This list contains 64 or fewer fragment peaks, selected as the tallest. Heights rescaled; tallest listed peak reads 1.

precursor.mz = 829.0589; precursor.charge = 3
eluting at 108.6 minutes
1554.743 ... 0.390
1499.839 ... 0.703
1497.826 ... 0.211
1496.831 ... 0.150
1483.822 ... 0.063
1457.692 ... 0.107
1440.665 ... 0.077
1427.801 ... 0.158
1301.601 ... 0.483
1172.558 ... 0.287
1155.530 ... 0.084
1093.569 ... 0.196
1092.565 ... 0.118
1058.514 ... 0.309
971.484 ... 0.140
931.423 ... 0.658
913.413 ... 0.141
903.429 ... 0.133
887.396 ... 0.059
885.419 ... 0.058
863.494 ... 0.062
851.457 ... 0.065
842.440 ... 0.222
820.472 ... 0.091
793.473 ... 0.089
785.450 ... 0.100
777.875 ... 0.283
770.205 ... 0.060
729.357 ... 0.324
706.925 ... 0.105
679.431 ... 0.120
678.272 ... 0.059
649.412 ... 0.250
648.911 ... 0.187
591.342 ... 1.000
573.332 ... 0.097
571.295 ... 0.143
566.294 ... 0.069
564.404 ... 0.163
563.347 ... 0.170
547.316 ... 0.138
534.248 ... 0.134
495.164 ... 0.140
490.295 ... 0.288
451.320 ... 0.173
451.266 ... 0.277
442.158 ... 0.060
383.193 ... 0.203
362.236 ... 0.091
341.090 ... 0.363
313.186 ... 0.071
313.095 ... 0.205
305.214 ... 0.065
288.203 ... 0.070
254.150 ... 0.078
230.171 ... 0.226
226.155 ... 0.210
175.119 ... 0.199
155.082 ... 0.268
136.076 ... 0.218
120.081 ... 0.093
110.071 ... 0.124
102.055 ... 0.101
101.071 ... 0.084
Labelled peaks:
175.119 → y1 +R
288.203 → y2 +L
451.266 → y3 +Y
566.294 → y4 +D
729.357 → y5 +Y
842.440 → y6 +I
971.484 → y7 +E
1058.514 → y8 +S
1172.558 → y9 +N
1301.601 → y10 +E
1457.692 → y12 +GV
1554.743 → y13 +P
777.875 → y13^2
362.236 → b1 +(tmtpro)-G
490.295 → b2 +Q
591.342 → b3 +T
931.423 → b5 +PY(ph)
1155.530 → y9-NH3
1440.665 → y12-NH3
573.332 → b3-H2O
913.413 → b5-H2O
563.347 → a3
903.429 → a5
155.082 → PG internal
254.150 → PGV internal
313.095 → PY(ph)-CO internal
341.090 → PY(ph) internal
383.193 → PGVE internal
442.158 → YDY internal
495.164 → PY(ph)PG internal
101.071 → Q immonium
102.055 → E immonium
136.076 → Y immonium
305.214 → whole tag
Best hit: (tmtpro)-GQTPY(ph)PGVENSEIYDYLR (0.98)
Chemical formula: C102[13C]7H163N24[15N]2O38P; Precursor mass error: +0.6 ppm; Explained intensity: 64%; Bonds covered: 15 of 17; Taxon: Homo sapiens

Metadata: Taxon: Homo sapiens. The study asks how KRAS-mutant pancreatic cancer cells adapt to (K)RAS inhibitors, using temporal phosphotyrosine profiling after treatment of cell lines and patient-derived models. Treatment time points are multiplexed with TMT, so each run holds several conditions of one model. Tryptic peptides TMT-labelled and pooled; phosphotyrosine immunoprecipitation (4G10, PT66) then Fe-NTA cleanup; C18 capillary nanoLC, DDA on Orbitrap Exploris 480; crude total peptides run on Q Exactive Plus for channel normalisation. Recorded for this sample: material: pancreatic cancer cells. Digestion enzyme: trypsin. Setup: Orbitrap Exploris 480, HCD.